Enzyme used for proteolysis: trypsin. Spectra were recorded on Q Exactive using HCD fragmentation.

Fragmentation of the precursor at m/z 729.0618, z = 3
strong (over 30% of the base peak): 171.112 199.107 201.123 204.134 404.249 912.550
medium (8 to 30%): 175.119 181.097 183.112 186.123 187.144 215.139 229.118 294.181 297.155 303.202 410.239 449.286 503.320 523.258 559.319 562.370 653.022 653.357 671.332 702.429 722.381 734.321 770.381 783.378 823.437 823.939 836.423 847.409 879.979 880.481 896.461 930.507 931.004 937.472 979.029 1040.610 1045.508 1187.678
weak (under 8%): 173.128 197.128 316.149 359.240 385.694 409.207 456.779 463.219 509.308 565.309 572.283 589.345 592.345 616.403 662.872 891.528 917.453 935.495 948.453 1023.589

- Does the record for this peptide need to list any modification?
  Modifications to report: none.

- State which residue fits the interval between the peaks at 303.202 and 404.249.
  The gap amounts to 101.047; the matching residue is threonine (T) at residue mass 101.048.

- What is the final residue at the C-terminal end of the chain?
  Lysine (K)

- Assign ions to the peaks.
  171.112 -> internal LG, 181.097 -> internal PT-H2O, 186.123 -> y2-H2O, 187.144 -> internal TL-CO, 197.128 -> internal TL-H2O, 199.107 -> internal PT, 201.123 -> a2, 204.134 -> y2, 215.139 -> internal TL, 229.118 -> b2, 297.155 -> internal QPA, 303.202 -> y3, 404.249 -> y4, 409.207 -> b4-H2O, 410.239 -> internal PAQL, 456.779 -> y9^2, 503.320 -> y5, 509.308 -> internal PAQLV, 616.403 -> y6, 653.022 -> y18^3, 653.357 -> y18^3 isotope, 662.872 -> y12^2, 823.437 -> y15^2, 823.939 -> y15^2 isotope, 879.979 -> y16^2, 880.481 -> y16^2 isotope, 912.550 -> y9, 930.507 -> y17^2, 931.004 -> y17^2 isotope, 979.029 -> y18^2, 1023.589 -> y10-NH3, 1040.610 -> y10, 1187.678 -> y11

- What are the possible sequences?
  DLPTLGYTHFQPAQLVTVGK (confidence 99%)